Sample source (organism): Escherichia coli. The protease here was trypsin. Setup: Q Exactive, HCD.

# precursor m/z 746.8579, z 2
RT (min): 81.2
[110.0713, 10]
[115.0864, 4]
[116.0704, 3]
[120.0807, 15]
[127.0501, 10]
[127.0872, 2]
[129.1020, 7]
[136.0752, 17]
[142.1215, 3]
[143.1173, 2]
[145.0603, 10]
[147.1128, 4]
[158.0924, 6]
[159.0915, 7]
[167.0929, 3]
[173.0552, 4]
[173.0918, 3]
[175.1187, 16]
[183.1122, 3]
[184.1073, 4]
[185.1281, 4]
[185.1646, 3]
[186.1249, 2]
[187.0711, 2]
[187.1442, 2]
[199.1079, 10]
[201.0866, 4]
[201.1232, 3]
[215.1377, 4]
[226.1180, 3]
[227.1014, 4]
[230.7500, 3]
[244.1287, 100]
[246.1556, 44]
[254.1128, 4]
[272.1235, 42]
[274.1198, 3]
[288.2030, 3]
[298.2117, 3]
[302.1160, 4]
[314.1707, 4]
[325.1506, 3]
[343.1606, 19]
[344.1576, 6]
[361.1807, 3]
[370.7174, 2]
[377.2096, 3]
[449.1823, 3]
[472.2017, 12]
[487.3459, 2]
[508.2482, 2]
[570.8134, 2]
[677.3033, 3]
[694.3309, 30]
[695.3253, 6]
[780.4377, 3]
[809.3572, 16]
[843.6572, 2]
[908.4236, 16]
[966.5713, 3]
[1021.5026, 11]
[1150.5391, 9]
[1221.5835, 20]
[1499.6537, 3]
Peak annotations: 175.1187 y1 +R | 246.1556 y2 +A | 361.1807 y3 +D | 508.2482 y4 +F | 694.3309 y5 +W | 809.3572 y6 +D | 908.4236 y7 +V | 1021.5026 y8 +L | 1150.5391 y9 +E | 1221.5835 y10 +A | 173.0552 b1 +[Carbamidomethyl]-D | 272.1235 b2 +V | 343.1606 b3 +A | 472.2017 b4 +E | 158.0924 y1-NH3 | 344.1576 y3-NH3 | 677.3033 y5-NH3 | 254.1128 b2-H2O | 325.1506 b3-H2O | 145.0603 a1 | 244.1287 a2 | 173.0918 internal-AE-CO | 187.0711 internal-DA | 201.0866 internal-AE | 314.1707 internal-AEL | 449.1823 internal-DWF | 120.0807 immonium F | 159.0915 immonium W
ID: [Carbamidomethyl]-DVAELVDWFDAR (prob. 0.85); D[Carbamidomethyl]VAELVDWFDAR (prob. 0.05)
The doubt is over which residue is modified.
Precursor mass error: +1.2 ppm
Share of listed intensity explained: 74%
Bond coverage: 11 of 11
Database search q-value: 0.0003
Species: Escherichia coli
Neutral mass: 1491.701 Da
Order taken from the database: none